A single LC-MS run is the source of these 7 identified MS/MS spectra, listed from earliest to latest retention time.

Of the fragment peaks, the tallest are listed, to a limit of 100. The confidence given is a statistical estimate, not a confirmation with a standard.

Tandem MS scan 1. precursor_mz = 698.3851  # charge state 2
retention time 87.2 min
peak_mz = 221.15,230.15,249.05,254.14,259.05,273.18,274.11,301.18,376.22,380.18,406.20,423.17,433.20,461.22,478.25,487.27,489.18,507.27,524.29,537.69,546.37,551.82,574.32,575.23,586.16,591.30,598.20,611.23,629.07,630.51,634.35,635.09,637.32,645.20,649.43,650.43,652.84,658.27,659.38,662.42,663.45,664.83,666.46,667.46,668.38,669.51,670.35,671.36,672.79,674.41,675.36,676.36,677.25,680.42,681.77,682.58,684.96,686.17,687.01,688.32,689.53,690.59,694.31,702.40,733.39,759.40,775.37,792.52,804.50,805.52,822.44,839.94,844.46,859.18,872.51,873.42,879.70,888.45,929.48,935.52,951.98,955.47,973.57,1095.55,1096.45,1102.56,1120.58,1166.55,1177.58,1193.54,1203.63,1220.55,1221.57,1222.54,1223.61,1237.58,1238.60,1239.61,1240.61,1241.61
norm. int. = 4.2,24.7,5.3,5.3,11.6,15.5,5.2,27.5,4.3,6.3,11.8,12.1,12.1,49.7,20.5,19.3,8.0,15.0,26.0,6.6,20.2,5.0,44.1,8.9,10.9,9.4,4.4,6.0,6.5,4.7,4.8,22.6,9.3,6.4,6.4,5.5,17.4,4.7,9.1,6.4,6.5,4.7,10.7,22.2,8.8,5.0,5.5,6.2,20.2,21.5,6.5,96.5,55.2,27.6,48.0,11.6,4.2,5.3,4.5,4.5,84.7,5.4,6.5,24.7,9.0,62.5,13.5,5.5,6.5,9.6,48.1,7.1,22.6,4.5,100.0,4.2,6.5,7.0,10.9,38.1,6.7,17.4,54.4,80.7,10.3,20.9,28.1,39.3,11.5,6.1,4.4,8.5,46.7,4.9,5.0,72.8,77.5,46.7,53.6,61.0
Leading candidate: [TMT6plex]-AC[Carbamidomethyl]LQGITFTR
Conf.: 0.99
Formula: C58[13C]4H103N16[15N]O17S | Monoisotopic mass: 1394.7543 Da | Bond coverage: 9 of 9 | Observed mass: 1394.756 Da | Residues the ladder does not order: none
Fragment assignments: 259.05 y2-17, 273.18 a1, 301.18 b1, 406.20 y3-17, 423.17 y3, 433.20 a2, 461.22 b2, 507.27 y4-17, 524.29 y4, 546.37 a3, 574.32 b3, 575.23 b3 iso1, 637.32 y5, 674.41 a4, 689.53 prec-18^2+, 694.31 y6, 702.40 b4, 759.40 b5, 804.50 y7-18, 822.44 y7, 844.46 a6, 872.51 b6, 873.42 b6 iso1, 935.52 y8, 955.47 b7-18, 973.57 b7, 1095.55 y9, 1096.45 y9 iso1, 1102.56 b8-18, 1120.58 b8, 1203.63 b9-18, 1221.57 b9, 1222.54 b9 iso1

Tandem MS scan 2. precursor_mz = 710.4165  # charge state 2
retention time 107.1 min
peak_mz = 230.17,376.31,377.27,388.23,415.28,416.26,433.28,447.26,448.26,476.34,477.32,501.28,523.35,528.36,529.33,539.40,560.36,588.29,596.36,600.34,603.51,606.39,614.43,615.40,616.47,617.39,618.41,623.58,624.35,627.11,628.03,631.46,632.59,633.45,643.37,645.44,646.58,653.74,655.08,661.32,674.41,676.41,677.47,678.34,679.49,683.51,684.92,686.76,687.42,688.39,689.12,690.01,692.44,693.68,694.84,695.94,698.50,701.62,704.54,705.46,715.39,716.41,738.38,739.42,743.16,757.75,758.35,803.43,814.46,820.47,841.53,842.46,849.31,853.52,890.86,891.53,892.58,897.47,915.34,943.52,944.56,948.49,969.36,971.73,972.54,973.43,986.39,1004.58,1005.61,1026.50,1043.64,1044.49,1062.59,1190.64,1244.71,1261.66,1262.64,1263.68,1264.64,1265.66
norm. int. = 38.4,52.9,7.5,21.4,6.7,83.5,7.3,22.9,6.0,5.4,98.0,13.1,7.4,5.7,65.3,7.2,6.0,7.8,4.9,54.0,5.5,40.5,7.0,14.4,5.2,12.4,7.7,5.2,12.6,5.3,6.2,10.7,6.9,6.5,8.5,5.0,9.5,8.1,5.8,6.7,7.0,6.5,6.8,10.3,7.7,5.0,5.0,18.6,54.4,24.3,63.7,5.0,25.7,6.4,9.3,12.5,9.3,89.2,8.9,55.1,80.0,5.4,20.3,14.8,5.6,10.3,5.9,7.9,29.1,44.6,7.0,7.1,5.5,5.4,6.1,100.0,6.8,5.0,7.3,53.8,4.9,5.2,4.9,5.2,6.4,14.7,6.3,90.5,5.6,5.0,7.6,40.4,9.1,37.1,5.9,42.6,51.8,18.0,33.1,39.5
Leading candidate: [TMT6plex]-WIADVETK[TMT6plex]
Conf.: 0.99
Formula: C60[13C]8H108N12[15N]2O18 | Monoisotopic mass: 1418.8175 Da | Bond coverage: 7 of 7 | Observed mass: 1418.818 Da | Residues the ladder does not order: none
Fragment assignments: 376.31 y1, 377.27 y1 iso1, 388.23 a1, 416.26 b1, 477.32 y2, 501.28 a2, 529.33 b2, 588.29 y3-18, 600.34 b3, 606.39 y3, 701.62 prec-18^2+, 705.46 y4, 715.39 b4, 716.41 b4 iso1, 803.43 y5-17, 814.46 b5, 820.47 y5, 891.53 y6, 892.58 y6 iso1, 943.52 b6, 944.56 b6 iso1, 1004.58 y7, 1005.61 y7 iso1, 1026.50 b7-18, 1044.49 b7

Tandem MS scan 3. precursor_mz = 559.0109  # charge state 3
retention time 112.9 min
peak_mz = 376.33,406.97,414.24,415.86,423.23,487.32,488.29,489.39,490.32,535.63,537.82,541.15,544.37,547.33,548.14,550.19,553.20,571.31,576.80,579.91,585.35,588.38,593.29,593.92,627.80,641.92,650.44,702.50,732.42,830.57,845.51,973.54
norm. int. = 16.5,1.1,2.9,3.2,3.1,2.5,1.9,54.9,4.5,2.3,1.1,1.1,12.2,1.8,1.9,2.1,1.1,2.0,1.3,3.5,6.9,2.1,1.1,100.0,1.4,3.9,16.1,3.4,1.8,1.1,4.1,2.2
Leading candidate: [TMT6plex]-TLSNSLQNVIK[TMT6plex]
Conf.: 0.99
Formula: C68[13C]8H133N17[15N]2O22 | Monoisotopic mass: 1674.0082 Da | Bond coverage: 6 of 10 | Observed mass: 1674.011 Da | Residues the ladder does not order: T1-S5
Fragment assignments: 376.33 y1, 414.24 b6-18^2+, 415.86 y5^2+, 423.23 b6^2+, 487.32 b7^2+, 489.39 y2, 490.32 y2 iso1, 544.37 b8^2+, 571.31 y3-17, 588.38 y3, 593.92 b9^2+, 650.44 b10^2+, 702.50 y4, 732.42 b5, 830.57 y5, 845.51 b6, 973.54 b7

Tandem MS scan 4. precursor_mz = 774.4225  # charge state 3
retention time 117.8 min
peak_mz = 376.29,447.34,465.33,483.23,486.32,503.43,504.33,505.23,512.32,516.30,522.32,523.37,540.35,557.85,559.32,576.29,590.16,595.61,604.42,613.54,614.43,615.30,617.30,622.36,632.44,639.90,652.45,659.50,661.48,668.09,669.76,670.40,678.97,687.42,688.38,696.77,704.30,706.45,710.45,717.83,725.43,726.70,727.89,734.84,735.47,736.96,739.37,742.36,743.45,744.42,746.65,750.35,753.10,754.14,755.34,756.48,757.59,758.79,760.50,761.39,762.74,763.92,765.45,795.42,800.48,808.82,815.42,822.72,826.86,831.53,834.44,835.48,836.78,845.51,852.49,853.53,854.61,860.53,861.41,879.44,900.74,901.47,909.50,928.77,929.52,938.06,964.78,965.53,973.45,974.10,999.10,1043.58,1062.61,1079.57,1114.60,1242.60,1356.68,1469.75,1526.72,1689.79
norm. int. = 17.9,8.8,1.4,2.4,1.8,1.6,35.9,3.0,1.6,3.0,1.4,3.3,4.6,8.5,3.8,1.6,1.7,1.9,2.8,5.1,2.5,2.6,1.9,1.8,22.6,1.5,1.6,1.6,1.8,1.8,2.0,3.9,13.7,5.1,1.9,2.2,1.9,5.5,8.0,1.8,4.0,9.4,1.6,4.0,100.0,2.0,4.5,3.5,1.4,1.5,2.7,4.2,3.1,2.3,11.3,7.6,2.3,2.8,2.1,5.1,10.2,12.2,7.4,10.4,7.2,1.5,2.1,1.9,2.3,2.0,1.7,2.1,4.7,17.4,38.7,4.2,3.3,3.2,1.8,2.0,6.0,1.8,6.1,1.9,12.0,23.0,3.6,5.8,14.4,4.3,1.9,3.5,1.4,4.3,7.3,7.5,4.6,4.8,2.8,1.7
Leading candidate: [TMT6plex]-TLDGALENAQNLGYQGAK[TMT6plex]
Conf.: 0.99
Formula: C95[13C]8H167N25[15N]2O33 | Monoisotopic mass: 2320.2429 Da | Bond coverage: 14 of 17 | Observed mass: 2320.246 Da | Residues the ladder does not order: T1-D3, G4-A5
Fragment assignments: 376.29 y1, 447.34 y2, 504.33 y3, 505.23 y3 iso1, 540.35 y8^2+, 557.85 b9^2+, 559.32 b3, 604.42 y9^2+, 632.44 y4, 678.97 b11^2+, 687.42 b5, 688.38 b5 iso1, 726.70 b12-18^2+, 735.47 b12^2+, 755.34 b13-18^2+ or b13-17^2+, 761.39 y12^2+, 763.92 b13^2+, 795.42 y5, 800.48 b6, 835.48 y6-17, 845.51 b14^2+, 852.49 y6, 909.50 b15^2+, 929.52 b7, 938.06 b16^2+, 965.53 y7, 973.45 b17^2+, 1043.58 b8, 1079.57 y8, 1114.60 b9, 1242.60 b10, 1356.68 b11, 1469.75 b12, 1526.72 b13

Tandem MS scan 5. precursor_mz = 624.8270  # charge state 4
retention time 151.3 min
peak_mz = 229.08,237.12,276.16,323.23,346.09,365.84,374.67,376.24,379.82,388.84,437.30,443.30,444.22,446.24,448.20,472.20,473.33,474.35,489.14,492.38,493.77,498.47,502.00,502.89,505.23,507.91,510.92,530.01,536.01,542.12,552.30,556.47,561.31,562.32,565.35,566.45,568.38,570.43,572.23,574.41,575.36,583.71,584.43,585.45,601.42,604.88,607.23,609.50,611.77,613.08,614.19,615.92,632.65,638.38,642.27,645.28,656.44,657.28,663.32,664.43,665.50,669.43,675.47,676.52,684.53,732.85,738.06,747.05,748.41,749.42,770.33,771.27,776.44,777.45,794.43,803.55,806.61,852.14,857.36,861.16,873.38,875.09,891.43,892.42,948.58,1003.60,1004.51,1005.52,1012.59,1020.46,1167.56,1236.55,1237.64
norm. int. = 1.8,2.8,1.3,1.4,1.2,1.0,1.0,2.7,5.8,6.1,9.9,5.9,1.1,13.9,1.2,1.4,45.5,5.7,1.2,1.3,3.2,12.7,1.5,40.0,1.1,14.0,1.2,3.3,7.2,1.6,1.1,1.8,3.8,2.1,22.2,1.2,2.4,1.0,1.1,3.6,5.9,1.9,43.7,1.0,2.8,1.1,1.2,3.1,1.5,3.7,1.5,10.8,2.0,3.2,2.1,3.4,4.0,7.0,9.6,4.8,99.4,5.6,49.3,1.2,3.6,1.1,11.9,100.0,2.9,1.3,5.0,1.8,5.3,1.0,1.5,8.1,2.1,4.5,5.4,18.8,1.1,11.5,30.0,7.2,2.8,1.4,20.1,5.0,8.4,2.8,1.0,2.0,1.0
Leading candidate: [TMT6plex]-SMGGTLDLYSIDEHFQPK[TMT6plex]
Conf.: 0.99
Formula: C106[13C]8H176N24[15N]2O34S | Monoisotopic mass: 2495.2772 Da | Bond coverage: 12 of 17 | Observed mass: 2495.279 Da | Residues the ladder does not order: S1-T5, S10-I11
Fragment assignments: 237.12 y2^2+, 376.24 y1, 443.30 y5^2+, 446.24 b7^2+, 473.33 y2, 474.35 y2 iso1, 498.47 y10^3+, 502.89 b8^2+, 507.91 y6^2+, 565.35 y7^2+, 575.36 b9-18^2+, 584.43 b9^2+, 601.42 y3, 645.28 b5-18, 663.32 b5, 664.43 b5 iso1, 665.50 y9^2+, 675.47 b11-18^2+, 684.53 b11^2+, 738.06 y10-18^2+, 747.05 y10^2+, 748.41 y4, 749.42 y4 iso1, 776.44 b6, 777.45 b6 iso1, 803.55 y11^2+, 806.61 b13^2+, 861.16 y12^2+, 875.09 b14^2+, 891.43 b7, 892.42 b7 iso1, 948.58 b15^2+, 1004.51 b8, 1005.52 b8 iso1, 1012.59 b16^2+

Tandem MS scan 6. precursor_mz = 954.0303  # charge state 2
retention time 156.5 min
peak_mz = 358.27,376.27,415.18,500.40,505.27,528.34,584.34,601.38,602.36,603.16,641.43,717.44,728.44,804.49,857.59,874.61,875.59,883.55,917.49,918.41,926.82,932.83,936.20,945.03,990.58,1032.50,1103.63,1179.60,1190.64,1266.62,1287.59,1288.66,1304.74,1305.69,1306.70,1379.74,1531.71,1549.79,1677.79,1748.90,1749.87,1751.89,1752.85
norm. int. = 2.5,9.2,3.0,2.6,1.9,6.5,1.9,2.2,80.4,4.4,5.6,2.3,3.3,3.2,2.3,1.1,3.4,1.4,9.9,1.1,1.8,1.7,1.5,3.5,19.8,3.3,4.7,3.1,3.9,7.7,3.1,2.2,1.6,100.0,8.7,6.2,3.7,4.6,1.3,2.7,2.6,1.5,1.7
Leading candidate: [TMT6plex]-QGILSFDLSDPEK[TMT6plex]
Conf.: 0.99
Formula: C80[13C]8H141N17[15N]2O27 | Monoisotopic mass: 1906.0453 Da | Bond coverage: 12 of 12 | Observed mass: 1906.046 Da | Residues the ladder does not order: none
Fragment assignments: 376.27 y1, 415.18 b2, 500.40 a3, 505.27 y2, 528.34 b3, 584.34 y3-18, 602.36 y3, 603.16 y3 iso1, 641.43 b4, 717.44 y4, 728.44 b5, 804.49 y5, 857.59 b6-18, 875.59 b6, 917.49 y6, 918.41 y6 iso1, 945.03 prec-18^2+, 990.58 b7, 1032.50 y7, 1103.63 b8, 1179.60 y8, 1190.64 b9, 1266.62 y9, 1287.59 b10-18, 1305.69 b10, 1306.70 b10 iso1, 1379.74 y10, 1549.79 y12

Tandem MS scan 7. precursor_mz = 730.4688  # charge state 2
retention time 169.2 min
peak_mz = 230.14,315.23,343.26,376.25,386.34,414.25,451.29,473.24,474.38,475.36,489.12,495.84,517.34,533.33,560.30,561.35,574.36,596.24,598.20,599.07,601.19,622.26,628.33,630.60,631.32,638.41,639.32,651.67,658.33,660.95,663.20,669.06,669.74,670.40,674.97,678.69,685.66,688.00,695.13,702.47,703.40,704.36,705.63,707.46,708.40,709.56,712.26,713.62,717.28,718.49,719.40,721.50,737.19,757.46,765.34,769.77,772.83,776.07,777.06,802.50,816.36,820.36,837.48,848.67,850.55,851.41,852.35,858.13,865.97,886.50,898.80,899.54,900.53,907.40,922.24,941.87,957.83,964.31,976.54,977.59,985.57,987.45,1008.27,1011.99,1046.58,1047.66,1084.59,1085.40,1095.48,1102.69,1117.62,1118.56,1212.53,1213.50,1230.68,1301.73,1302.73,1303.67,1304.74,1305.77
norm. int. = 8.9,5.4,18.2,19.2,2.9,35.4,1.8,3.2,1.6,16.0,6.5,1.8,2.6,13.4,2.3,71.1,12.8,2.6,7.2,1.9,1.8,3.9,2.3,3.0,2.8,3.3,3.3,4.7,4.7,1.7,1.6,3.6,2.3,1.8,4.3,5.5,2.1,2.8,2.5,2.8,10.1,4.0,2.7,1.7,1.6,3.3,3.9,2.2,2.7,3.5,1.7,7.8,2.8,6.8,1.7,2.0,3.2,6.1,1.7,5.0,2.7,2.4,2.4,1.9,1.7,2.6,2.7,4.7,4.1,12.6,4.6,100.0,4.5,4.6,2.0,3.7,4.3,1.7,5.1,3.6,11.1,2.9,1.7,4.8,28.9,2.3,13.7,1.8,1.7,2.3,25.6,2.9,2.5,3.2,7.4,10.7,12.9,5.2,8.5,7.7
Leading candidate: [TMT6plex]-LAFPVEVVK[TMT6plex]
Conf.: 0.99
Formula: C65[13C]8H120N12[15N]2O16 | Monoisotopic mass: 1458.9216 Da | Bond coverage: 8 of 8 | Observed mass: 1458.923 Da | Residues the ladder does not order: none
Fragment assignments: 315.23 a1, 343.26 b1, 376.25 y1, 386.34 a2, 414.25 b2, 475.36 y2, 533.33 a3, 561.35 b3, 574.36 y3, 658.33 b4, 703.40 y4, 704.36 y4 iso1, 757.46 b5, 802.50 y5, 886.50 b6, 899.54 y6, 900.53 y6 iso1, 985.57 b7, 1046.58 y7, 1047.66 y7 iso1, 1084.59 b8, 1085.40 b8 iso1, 1117.62 y8, 1118.56 y8 iso1

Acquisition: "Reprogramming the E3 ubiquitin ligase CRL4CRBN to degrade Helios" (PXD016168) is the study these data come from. The sample comes from Homo sapiens. Experimental condition: run type: fraction series; strain: Jurkat; material: cells; health: T-cell acute lymphoblastic leukemia cell line; time: 4 hours; tmt channels: vehicle (DMSO) x3, ALV1 1 µM, ALV2 1 µM; fraction: 1. The enzyme used for digestion was trypsin. For these measurements the instrument was Orbitrap Fusion Lumos and fragmentation was done by CID. Fragment masses are of low resolution, good to about 0.5 m/z.